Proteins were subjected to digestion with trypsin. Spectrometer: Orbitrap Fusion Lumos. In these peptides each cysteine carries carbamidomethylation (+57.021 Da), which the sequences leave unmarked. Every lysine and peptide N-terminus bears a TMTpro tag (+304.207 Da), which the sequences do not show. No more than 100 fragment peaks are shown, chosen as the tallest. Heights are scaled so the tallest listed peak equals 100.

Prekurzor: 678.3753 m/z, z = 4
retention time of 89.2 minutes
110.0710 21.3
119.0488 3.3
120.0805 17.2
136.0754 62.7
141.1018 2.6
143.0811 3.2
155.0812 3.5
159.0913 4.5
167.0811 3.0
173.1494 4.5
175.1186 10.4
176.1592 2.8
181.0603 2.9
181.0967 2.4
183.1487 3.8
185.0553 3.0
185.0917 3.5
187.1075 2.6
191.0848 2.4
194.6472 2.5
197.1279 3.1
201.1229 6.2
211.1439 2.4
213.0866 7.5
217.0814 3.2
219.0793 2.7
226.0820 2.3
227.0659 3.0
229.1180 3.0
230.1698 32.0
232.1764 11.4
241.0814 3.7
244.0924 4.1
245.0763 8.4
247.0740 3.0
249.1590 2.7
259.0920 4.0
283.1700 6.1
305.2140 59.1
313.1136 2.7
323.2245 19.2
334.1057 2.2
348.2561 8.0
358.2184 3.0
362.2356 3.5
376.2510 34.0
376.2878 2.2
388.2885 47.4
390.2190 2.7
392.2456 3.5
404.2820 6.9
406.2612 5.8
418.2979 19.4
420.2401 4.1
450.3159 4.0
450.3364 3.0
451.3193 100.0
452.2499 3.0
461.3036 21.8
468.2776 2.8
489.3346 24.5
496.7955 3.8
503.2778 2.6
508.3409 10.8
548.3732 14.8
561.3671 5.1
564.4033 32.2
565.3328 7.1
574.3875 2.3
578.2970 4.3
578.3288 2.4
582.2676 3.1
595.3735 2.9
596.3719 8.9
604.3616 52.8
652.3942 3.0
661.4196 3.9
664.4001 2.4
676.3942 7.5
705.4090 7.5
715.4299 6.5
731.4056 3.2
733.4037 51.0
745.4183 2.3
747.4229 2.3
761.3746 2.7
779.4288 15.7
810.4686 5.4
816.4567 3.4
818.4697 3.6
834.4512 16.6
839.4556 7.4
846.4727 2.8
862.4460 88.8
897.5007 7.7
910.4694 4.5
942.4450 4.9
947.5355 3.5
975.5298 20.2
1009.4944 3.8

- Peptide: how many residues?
  15 residues long.

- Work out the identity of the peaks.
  {"imm. Y": 136.0754, "int. SM-CO": 191.0848, "int. LD-CO": 201.1229, "int. DE-CO": 217.0814, "int. SM": 219.0793, "int. DE-H2O": 227.0659, "int. LD": 229.1180, "int. EE-H2O": 241.0814, "int. QD": 244.0924, "int. DE": 245.0763, "int. MD": 247.0740, "int. EE": 259.0920, "tag ion": 305.2140, "int. DSM": 334.1057, "a(1)": 348.2561, "b(1)": 376.2510, "y(1)": 451.3193, "b(2)": 489.3346, "int. KQ": 561.3671, "y(2)": 564.4033, "int. YK": 596.3719, "b(3)": 604.3616, "y(3)-H2O": 661.4196, "int. KQD": 676.3942, "a(4)": 705.4090, "b(4)": 733.4037, "y(4)": 810.4686, "a(5)": 834.4512, "int. YKQD": 839.4556, "b(5)": 862.4460, "y(5)": 897.5007, "a(6)": 947.5355, "b(6)": 975.5298}

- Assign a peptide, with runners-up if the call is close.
    ALDEELYKQDSMDLK	confident
Apparently also in the isolation window: IM(+15.99)VDMLDEDGSGK (3+, m/z 678.68): y(2) 508.3409, b(2) 565.3328, y(3) 595.3735, y(4) 652.3942, b(3) 664.4001, b(4) 779.4288, b(5) 910.4694